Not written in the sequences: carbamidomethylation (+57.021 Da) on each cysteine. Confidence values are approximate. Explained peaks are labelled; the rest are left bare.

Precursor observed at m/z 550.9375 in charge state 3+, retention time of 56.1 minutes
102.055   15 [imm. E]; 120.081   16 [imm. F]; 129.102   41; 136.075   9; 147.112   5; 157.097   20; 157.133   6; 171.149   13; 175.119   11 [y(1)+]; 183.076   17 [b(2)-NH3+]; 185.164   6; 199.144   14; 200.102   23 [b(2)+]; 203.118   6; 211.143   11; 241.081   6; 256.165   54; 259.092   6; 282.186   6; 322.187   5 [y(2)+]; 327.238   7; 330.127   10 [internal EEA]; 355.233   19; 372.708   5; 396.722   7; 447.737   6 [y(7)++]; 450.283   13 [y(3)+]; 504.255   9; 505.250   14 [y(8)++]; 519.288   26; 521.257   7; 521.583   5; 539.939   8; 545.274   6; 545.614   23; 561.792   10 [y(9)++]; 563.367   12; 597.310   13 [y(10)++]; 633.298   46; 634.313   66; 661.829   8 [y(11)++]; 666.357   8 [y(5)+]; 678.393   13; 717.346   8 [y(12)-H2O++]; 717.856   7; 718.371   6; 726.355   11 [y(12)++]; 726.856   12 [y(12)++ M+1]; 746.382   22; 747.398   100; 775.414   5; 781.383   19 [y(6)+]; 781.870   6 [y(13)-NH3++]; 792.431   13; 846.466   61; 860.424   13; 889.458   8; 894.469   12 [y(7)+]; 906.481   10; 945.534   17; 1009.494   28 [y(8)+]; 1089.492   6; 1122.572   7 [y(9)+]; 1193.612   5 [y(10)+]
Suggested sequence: AQEEAIDIDESKFR
Confidence: secure
Modified residues: none; Elemental formula: C70H111N19O27; Monoisotopic mass: 1649.7897 Da; Precursor error: +0.6 ppm; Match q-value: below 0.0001; Observed mass: 1649.791 Da; Stretches of unproven order: A1-Q2, E10-S11
Apparently also in the isolation window: ARFEELNNDLFRK, 3+, precursor 551.29. Ions: 147.112 = y(1)+, 504.255 = b(4)+, 563.367 = y(4)+, 633.298 = b(5)+, 678.393 = y(5)+, 746.382 = b(6)+, 792.431 = y(6)+, 860.424 = b(7)+, 906.481 = y(7)+, 1089.492 = b(9)+

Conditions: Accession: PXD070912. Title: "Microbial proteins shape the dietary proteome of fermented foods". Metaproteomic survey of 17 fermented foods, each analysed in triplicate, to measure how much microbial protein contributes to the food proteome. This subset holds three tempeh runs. The sample: material: tempeh; extract: SDS lysate, S-Trap tryptic peptides. Digested with trypsin. Mass spectrometer: Orbitrap Exploris 480. Fragmentation method: HCD.